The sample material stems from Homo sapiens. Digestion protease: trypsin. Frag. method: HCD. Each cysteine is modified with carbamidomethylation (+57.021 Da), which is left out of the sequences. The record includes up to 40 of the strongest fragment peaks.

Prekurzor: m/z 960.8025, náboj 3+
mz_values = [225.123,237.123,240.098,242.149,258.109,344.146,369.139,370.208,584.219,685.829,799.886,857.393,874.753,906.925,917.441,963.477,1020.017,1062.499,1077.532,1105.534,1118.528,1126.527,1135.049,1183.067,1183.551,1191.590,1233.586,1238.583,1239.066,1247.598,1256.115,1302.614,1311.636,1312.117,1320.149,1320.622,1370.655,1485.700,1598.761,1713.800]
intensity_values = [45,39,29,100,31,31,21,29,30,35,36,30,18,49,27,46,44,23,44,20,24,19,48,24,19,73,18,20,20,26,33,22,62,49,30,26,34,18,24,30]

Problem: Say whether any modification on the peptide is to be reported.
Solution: None to report.

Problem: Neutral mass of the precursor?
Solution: First m/z − 1.00728, then × 3: 2879.386 Da.

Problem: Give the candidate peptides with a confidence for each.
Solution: LQQELDDLLVDLDHQRQSACNLEK
Confidence: 0.90
Alternatives: n/a

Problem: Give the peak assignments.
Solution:
1105.534: y9
1233.586: y10
1370.655: y11
685.829: y11++
1485.700: y12
1598.761: y13
799.886: y13++
1713.800: y14
857.393: y14++
906.925: y15++
963.477: y16++
1020.017: y17++
1077.532: y18++
1135.049: y19++
1191.590: y20++
1256.115: y21++
1320.149: y22++
242.149: b2
370.208: b3
1126.527: y19-NH3++
1183.067: y20-NH3++
1247.598: y21-NH3++
1311.636: y22-NH3++
225.123: b2-NH3
240.098: internal QE-H2O
258.109: internal QE
344.146: internal LDD

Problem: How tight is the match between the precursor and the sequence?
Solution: We calculate m/z 960.8101, so the error is -7.9 ppm.

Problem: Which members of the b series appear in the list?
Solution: b2 and b3.

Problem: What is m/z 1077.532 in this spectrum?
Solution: The annotation at m/z 1077.532 is y18++, which stands for the last 18 residues (DLLVDLDHQRQSACNLEK), charge 2+.